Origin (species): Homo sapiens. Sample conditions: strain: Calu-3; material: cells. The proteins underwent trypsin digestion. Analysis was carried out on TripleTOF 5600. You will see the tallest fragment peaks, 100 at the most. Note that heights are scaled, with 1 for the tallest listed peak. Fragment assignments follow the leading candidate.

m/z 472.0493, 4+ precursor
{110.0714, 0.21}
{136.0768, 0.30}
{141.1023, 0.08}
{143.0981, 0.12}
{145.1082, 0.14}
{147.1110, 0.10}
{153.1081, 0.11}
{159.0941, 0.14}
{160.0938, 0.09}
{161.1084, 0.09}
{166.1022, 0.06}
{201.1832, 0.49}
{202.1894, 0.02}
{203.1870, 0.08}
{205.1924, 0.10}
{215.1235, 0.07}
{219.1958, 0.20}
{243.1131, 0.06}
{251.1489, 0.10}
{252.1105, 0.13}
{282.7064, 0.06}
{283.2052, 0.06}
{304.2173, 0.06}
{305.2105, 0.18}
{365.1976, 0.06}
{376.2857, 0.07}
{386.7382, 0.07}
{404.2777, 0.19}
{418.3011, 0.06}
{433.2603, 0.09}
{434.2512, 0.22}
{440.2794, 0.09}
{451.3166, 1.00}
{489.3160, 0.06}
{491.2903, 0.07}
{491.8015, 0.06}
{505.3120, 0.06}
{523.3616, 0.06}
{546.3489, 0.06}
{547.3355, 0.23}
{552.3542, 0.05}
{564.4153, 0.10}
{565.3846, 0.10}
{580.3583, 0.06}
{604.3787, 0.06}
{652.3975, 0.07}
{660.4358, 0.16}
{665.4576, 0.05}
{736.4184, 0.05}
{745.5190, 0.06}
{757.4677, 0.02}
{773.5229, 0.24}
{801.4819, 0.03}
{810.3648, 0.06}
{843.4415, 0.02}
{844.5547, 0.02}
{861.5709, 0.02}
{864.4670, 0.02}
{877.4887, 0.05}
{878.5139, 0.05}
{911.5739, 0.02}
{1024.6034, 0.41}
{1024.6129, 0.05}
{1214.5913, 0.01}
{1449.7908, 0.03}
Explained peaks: {"451.3166": "y1", "282.7064": "y2^2", "665.4576": "y3", "861.5709": "y5", "434.2512": "b1", "547.3355": "b2", "660.4358": "b3", "773.5229": "b4", "1024.6129": "b6", "844.5547": "y5-17", "604.3787": "y8-18^2", "652.3975": "b9-18^2", "745.5190": "a4", "365.1976": "LHN internal", "110.0714": "immonium H"}
Proposed sequence: [iTRAQ8plex]-ELILHNPVTLK[iTRAQ8plex]
Confidence: near certain
Formula: C73[13C]14H149N21[15N]2O22; Theoretical neutral mass: 1884.1658 Da; Share of listed intensity explained: 34%; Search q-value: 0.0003; Species: Homo sapiens; Neutral mass: 1884.168 Da; Order not shown by the fragments: H5-N6, P7-V8